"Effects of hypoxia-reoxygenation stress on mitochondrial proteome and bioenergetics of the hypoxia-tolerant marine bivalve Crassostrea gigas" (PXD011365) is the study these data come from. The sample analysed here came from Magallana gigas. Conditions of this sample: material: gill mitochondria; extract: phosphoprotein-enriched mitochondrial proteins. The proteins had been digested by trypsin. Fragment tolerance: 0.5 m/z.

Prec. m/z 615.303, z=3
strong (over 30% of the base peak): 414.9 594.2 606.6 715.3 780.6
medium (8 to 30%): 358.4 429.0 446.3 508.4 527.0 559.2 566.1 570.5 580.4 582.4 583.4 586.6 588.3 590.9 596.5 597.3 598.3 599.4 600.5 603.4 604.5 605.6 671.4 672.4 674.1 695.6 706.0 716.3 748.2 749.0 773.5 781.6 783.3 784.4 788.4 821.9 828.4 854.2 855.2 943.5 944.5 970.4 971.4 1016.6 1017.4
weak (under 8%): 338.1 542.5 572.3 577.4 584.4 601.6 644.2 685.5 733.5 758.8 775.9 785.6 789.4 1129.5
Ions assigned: 715.3 -> y6, 358.4 -> y6++, 828.4 -> y7, 414.9 -> y7++, 943.5 -> y8, 780.6 -> y13++, 854.2 -> y14++, 788.4 -> b6, 1016.6 -> b8, 1129.5 -> b9, 716.3 -> y6 13C, 789.4 -> b6 13C, 944.5 -> y8 13C, 1017.4 -> b8 13C
Likeliest peptide: HFLEM[+15.9949]NIDLPEDKAR, almost certain, 99%
Molecular formula: C80H126N22O26S
Intensity explained: 30%
Cleavages seen: 6 of 14
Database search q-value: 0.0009
Observed mass: 1842.887 Da
Residues whose order the peaks leave open: L3-N6, P10-R15